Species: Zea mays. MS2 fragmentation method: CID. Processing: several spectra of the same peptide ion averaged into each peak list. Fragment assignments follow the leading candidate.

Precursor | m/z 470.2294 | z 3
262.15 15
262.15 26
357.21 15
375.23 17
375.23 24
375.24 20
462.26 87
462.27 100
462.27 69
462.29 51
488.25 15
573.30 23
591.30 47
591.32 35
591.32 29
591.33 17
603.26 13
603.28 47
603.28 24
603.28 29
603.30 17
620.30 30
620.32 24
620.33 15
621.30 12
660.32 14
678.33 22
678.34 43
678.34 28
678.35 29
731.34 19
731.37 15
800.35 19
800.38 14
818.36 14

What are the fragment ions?
* 262.15 = y2
* 357.21 = b3
* 375.23 = y3
* 462.27 = y4
* 488.25 = b4
* 573.30 = y5-H2O
* 591.30 = y5
* 603.28 = b5
* 660.32 = y6-H2O
* 678.34 = y6
* 731.34 = b6
* 800.35 = b7-H2O
* 818.36 = b7

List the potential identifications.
{"KIDMDQSESLSR": "99%"}

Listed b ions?
b3, b4, b5, b6 and b7.